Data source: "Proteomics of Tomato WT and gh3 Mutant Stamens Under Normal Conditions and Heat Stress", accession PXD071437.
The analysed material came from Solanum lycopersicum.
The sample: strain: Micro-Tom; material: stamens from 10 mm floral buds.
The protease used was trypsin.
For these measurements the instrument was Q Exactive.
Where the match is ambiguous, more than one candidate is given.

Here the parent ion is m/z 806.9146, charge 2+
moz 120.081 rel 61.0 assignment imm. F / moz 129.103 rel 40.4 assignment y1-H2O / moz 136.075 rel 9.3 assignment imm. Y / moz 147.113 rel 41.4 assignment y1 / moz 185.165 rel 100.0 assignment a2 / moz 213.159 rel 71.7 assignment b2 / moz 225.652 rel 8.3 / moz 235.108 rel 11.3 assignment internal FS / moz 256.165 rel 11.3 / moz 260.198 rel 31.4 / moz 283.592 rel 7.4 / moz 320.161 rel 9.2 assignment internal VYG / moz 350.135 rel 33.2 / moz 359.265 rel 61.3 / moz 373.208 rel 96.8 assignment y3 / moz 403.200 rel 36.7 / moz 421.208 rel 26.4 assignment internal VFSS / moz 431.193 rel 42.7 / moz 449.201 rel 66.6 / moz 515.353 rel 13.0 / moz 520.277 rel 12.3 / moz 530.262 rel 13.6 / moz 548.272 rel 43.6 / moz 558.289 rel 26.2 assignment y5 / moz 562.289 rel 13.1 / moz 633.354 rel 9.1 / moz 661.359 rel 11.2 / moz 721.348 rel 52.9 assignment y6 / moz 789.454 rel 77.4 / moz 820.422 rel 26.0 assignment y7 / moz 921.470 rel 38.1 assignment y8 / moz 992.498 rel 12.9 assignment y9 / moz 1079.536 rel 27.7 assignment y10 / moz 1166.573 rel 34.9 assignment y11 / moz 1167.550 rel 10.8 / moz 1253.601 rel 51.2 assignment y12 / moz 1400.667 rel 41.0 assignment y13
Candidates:
- LVFSSSATVYGQPEK (prob. 0.99)
Chemical formula: C73H113N17O24
Calculated mass: 1611.8144 Da
Matched intensity: 61%
Cleavages seen: 11 of 14
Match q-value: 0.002
Source protein: UDP-glucose 4-epimerase (A0A3Q7IPZ1)
Residues: 163-177
Specificity: one end was not made by the enzyme
Residues the ladder does not order: L1-V2, G11-Q12, P13-E14